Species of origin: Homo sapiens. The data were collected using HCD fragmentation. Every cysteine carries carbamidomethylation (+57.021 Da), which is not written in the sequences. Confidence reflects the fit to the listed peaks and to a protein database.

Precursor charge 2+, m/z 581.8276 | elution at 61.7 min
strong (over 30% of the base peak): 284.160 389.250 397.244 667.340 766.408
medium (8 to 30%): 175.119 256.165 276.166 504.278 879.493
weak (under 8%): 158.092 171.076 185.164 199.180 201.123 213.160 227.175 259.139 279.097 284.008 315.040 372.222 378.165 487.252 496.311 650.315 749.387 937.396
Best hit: [Acetyl]-GALLVYDITR
Certainty: high
Modified residues: acetylation on the N-terminus | Formula: C53H87N13O16 | Precursor neutral mass: 1161.641 Da | Residues the ladder does not order: G1-A2
Peak assignments:
284.160  b3
766.408  y6
667.340  y5
397.244  b4
389.250  y3
256.165  a3
879.493  y7
504.278  y4
175.119  y1
276.166  y2
378.165  internal VYD
185.164  internal LV-CO
199.180  internal LL-CO
259.139  y2-NH3
171.076  b2
496.311  b5
227.175  internal LL
158.092  y1-NH3
650.315  y5-NH3
213.160  internal LV
487.252  y4-NH3
372.222  y3-NH3
279.097  internal YD
749.387  y6-NH3